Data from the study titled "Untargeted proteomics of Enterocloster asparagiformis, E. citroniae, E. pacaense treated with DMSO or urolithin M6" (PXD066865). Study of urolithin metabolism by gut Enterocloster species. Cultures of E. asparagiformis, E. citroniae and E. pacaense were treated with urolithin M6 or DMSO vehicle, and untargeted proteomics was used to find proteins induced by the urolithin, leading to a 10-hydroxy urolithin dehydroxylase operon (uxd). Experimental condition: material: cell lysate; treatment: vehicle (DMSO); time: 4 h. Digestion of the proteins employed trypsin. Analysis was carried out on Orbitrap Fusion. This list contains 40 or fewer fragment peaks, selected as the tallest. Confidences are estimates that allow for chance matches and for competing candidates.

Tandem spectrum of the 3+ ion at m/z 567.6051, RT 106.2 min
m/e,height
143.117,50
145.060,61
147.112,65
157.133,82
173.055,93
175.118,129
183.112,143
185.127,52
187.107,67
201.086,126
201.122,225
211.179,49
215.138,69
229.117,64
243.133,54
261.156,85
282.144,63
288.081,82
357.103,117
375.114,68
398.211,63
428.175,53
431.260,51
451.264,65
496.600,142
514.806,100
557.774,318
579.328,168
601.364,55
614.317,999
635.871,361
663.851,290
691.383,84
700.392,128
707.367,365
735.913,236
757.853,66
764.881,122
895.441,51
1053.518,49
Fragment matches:
- 175.118: y(1) +R
- 557.774: y(8)²⁺
- 614.317: y(9)²⁺ +I
- 663.851: y(10)²⁺ +V
- 707.367: y(11)²⁺ +S
- 764.881: y(12)²⁺ +D
- 173.055: b(2) +DG
- 288.081: b(3) +D
- 375.114: b(4) +S
- 357.103: b(4)-H2O
- 145.060: a(2)
- 187.107: internal SV
Shortlist: {"DGDSVIFYNFRPDR": "90%"}
Monoisotopic mass: 1699.7954 Da
Precursor error: -1.2 ppm
Intensity explained: 49%
Cleavages seen: 6 of 13
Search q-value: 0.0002